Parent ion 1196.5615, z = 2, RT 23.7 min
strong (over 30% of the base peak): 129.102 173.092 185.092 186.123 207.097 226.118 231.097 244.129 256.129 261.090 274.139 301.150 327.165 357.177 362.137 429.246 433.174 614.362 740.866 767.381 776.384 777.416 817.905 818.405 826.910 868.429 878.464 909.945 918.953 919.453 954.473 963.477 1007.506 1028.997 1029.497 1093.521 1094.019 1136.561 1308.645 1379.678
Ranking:
1) GKDKGKYTEETAATATTTAMETS, probability 99%
Modified residues: none
Molecular formula: C98H162N26O41S
Calculated monoisotopic mass: 2391.1111 Da
Backbone bonds with an ion: 16 of 22
Precursor neutral mass: 2391.108 Da
Fragment annotation: int(TA) = 173.092; b2 = 186.123; y2 = 207.097; int(TE) = 231.097; int(KD) = 244.129; int(TAT-H2O) = 256.129; int(ME) = 261.090; int(TAT) = 274.139; b3 = 301.150; int(MET) = 362.137; b4 = 429.246; int(TAME) = 433.174; b6 = 614.362; b14²⁺ = 740.866; b15-H2O²⁺ = 767.381; b15²⁺ = 776.384; b7 = 777.416; b16-H2O²⁺ = 817.905; b16-NH3²⁺ = 818.405; b16²⁺ = 826.910; b17-H2O²⁺ = 868.429; b8 = 878.464; b18-H2O²⁺ = 918.953; b18-NH3²⁺ = 919.453; b19-H2O²⁺ = 954.473; b19²⁺ = 963.477; b9 = 1007.506; b20²⁺ = 1028.997; b20²⁺ iso1 = 1029.497; b21²⁺ = 1093.521; b21²⁺ iso1 = 1094.019; b10 = 1136.561; b12 = 1308.645; b13 = 1379.678

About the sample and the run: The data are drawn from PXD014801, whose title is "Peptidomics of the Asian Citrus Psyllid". The specimen is from Diaphorina citri. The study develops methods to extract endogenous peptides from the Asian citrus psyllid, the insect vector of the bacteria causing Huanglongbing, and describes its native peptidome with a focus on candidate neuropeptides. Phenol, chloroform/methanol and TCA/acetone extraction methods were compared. Sample preparation did not include digestion with a protease. Instrument = Orbitrap Fusion Lumos.